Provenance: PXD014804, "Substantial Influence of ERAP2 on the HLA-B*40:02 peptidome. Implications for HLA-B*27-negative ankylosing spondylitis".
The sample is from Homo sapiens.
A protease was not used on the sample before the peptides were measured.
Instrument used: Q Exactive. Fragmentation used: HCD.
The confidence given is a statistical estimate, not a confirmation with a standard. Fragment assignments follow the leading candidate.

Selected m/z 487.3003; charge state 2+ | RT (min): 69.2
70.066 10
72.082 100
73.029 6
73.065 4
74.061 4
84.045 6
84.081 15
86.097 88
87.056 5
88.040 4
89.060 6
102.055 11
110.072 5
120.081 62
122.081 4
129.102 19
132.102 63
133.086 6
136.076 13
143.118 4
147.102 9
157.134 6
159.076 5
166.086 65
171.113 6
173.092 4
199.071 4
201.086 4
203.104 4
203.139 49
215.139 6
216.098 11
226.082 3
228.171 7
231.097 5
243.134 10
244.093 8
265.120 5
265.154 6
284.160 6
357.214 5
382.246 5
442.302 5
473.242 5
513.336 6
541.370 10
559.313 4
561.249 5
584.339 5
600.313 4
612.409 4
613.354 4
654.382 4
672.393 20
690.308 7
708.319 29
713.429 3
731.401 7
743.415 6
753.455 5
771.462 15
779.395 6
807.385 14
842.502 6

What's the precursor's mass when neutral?
Neutral mass = 2 × (m/z − 1.00728) = 972.586 Da.

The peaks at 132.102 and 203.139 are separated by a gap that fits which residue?
Gap 71.037: alanine (A), residue mass 71.037.

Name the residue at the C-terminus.
Leucine or isoleucine, i.e. L/I.

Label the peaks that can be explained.
132.10 y1 +L; 203.14 y2 +A; 231.10 b2 +TE; 559.31 b5 +KTV; 672.39 b6 +L; 771.46 b7 +V; 842.50 b8 +A; 654.38 b6-18; 753.46 b7-18; 74.06 a1; 203.10 a2; 143.12 internal VA-28; 171.11 internal VA; 442.30 internal KTVL; 72.08 imm V; 84.05 imm E-18; 84.08 imm K-17; 86.10 imm L/I; 102.06 imm E

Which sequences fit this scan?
{"TEKTVLVAL": "99%"}

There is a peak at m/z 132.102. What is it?
The peak at m/z 132.102 is assigned to y1, which represents the last residue (L), charge 1+.

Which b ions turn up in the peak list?
b2, b5, b6, b7 and b8.

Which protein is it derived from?
Chromosome-associated kinesin KIF4A (KIF4A, O95239), residues 177 to 185 (not unique: other genes encoding it, 1).

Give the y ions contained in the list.
y1 and y2.